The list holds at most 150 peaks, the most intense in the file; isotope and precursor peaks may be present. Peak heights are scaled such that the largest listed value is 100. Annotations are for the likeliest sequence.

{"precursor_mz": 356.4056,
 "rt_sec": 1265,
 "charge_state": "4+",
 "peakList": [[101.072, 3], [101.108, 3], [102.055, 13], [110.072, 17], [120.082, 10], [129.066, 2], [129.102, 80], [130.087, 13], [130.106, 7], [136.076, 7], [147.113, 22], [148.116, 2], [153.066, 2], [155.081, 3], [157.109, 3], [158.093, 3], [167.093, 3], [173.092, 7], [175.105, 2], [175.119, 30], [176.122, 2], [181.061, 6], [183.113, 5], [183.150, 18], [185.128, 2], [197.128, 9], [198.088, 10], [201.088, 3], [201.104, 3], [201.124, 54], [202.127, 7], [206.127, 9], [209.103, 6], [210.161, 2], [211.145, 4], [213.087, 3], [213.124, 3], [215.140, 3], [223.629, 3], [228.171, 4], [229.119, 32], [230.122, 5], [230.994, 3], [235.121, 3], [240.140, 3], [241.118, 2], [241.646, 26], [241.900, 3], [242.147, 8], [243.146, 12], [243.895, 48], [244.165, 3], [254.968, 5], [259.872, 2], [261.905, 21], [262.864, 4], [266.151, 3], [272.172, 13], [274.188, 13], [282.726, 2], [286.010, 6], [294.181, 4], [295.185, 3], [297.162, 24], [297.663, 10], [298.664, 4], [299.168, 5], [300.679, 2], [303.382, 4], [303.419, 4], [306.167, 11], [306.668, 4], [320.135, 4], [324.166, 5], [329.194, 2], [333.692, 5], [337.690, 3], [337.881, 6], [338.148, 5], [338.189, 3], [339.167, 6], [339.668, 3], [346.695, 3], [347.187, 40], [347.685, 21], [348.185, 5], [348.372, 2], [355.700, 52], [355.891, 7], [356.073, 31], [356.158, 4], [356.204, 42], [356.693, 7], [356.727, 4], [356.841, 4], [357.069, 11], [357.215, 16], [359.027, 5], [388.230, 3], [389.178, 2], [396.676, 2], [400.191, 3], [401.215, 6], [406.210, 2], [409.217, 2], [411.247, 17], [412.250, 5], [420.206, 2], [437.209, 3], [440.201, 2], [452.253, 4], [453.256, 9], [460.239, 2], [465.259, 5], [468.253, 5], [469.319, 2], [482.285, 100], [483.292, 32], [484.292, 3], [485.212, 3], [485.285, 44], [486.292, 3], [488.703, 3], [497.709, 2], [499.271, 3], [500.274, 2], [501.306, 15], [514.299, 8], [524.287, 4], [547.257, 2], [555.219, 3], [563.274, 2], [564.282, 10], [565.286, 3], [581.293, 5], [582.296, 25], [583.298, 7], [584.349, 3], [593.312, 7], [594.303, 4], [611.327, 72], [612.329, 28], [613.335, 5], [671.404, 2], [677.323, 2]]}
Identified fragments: 175.119 y1, 677.323 y6, 339.167 y6^2+, 396.676 y7^2+, 440.201 y8^2+, 497.709 y9^2+, 555.219 y10^2+, 201.088 b2, 157.109 y1-H2O, 158.093 y1-NH3, 488.703 y9-H2O^2+, 173.092 a2, 102.055 Imm-E, 110.072 Imm-H, 176.122 y1 13C, 339.668 y6^2+ 13C
Candidates, best first:
1. AELDDSDGHGNHR - 0.90
Molecular formula: C55H83N21O24
Calculated mass: 1421.5920 Da
Mass error: +0.9 ppm
Intensity explained: 7%
Cleavages seen: 7 of 12
Protein match: Solute carrier family 12 member 4 (SLC12A4, Q9UP95)
Protein positions: 32-44
Stretches of unproven order: A1-E2, G8-H12

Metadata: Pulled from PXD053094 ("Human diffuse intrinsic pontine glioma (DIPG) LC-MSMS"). The biological material was derived from Homo sapiens. Digestion protease: trypsin. The peptide ions were fragmented by HCD; the mass spectrometer was Q Exactive HF.